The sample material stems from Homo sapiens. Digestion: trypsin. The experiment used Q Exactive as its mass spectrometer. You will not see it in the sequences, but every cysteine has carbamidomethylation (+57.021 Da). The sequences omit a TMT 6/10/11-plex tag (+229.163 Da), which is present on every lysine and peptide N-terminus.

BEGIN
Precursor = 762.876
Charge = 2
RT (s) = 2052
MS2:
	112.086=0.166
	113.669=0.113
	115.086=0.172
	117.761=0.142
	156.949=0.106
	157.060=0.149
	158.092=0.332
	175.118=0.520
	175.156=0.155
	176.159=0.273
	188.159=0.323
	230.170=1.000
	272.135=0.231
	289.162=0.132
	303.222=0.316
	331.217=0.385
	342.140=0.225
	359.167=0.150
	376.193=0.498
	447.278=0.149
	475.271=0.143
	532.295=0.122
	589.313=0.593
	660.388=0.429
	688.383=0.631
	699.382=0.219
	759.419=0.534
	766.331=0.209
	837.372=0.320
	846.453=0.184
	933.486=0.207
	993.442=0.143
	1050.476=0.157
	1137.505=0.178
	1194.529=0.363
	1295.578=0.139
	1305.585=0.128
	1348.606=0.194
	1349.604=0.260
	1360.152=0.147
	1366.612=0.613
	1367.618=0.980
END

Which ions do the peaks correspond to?
175.118,y1 +R
289.162,y2 +N
376.193,y3 +S
766.331,y7
837.372,y8 +A
1050.476,y11 +GGV
1137.505,y12 +S
1194.529,y13 +G
331.217,b1 +T
475.271,b3 +GS
532.295,b4 +G
589.313,b5 +G
688.383,b6 +V
759.419,b7 +A
846.453,b8 +S
933.486,b9 +S
158.092,y1-NH3
272.135,y2-NH3
359.167,y3-NH3
303.222,a1
447.278,a3
660.388,a6
112.086,R-NH3 immonium
230.170,intact tag

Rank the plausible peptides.
TGSGGVASSSESNR
Posterior probability: 99%

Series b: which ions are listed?
b1, b3, b4, b5, b6, b7, b8 and b9.

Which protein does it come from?
Splicing factor 3A subunit 2 (SF3A2, Q15428), residues 11 to 24.

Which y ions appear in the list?
y1, y2, y3, y7, y8, y11, y12 and y13.

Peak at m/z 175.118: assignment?
m/z 175.118 represents y1, namely the last residue (R), charge 1+.